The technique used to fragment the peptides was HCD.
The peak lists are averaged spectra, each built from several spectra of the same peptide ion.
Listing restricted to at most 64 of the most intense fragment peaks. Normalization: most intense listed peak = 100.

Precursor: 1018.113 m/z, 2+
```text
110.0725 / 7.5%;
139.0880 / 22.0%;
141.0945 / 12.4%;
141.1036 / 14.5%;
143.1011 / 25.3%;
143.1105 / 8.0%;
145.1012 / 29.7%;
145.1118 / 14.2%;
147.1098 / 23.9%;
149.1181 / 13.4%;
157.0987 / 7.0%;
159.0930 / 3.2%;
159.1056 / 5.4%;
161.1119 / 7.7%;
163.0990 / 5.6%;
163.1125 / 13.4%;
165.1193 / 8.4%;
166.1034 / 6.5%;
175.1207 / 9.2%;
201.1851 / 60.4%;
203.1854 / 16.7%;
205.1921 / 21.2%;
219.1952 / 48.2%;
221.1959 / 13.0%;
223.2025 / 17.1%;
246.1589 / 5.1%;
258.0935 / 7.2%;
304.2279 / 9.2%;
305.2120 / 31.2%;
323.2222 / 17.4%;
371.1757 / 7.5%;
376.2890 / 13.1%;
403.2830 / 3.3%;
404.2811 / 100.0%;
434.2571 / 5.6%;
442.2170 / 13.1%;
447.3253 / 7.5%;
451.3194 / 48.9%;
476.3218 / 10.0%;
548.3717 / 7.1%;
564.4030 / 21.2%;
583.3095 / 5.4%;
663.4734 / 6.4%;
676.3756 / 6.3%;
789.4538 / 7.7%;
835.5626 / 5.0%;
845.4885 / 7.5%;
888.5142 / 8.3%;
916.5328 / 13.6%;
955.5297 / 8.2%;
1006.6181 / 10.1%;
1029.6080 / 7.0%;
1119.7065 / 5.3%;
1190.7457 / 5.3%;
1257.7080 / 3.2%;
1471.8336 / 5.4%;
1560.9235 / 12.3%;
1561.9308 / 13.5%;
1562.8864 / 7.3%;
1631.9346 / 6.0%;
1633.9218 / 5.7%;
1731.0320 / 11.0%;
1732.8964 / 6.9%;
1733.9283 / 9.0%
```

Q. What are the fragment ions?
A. 451.3194 [y1 +K(itraq8)] | 564.4030 [y2 +L] | 663.4734 [y3 +V] | 835.5626 [y5 +TA] | 1006.6181 [y7 +GN] | 1119.7065 [y8 +L] | 1190.7457 [y9 +A] | 1560.9235 [y12 +PC(cam)L] | 1631.9346 [y13 +A] | 404.2811 [b1 +(itraq8)-V] | 845.4885 [b5] | 916.5328 [b6 +A] | 1029.6080 [b7 +L] | 1471.8336 [b12] | 376.2890 [a1] | 447.3253 [a2] | 371.1757 [internal PC(cam)L] | 442.2170 [internal APC(cam)L] | 305.2120 [whole tag] | 1561.9308 [y12 M+1]

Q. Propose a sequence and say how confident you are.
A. (itraq8)-VAPC(cam)LALGNTAVLK(itraq8), probability 0.99